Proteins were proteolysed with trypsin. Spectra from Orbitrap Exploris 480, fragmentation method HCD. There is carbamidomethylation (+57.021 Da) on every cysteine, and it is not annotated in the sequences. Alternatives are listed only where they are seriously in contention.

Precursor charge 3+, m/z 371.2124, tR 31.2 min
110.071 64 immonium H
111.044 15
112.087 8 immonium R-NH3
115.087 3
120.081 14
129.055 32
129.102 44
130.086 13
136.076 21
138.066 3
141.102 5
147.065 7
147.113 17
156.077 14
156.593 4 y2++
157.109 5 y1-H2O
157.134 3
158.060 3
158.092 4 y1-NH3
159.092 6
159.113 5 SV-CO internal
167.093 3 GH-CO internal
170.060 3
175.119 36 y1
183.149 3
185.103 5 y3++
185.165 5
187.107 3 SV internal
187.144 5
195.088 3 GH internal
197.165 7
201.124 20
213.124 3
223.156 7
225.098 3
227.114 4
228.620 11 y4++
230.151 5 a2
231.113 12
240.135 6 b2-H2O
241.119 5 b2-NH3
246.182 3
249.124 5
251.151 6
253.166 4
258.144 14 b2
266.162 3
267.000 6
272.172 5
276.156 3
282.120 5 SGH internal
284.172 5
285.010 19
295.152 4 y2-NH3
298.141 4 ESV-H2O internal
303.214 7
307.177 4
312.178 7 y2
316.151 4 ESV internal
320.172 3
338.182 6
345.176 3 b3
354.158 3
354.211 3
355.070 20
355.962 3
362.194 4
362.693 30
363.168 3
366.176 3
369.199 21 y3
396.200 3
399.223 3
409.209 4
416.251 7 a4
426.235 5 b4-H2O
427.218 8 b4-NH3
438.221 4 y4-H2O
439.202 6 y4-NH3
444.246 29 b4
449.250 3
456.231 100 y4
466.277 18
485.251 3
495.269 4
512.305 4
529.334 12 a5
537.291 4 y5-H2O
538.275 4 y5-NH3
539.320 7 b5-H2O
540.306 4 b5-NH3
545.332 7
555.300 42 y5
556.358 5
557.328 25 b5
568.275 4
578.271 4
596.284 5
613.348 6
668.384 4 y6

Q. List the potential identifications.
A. KESVIVSGHR (confidence 0.99)

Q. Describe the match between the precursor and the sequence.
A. +0.7 ppm, based on a calculated m/z of 371.2121.

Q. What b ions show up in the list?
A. b2, b3, b4 and b5.

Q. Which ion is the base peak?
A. What appears at m/z 456.231 is y4, namely the last 4 residues (SGHR), charge 1+.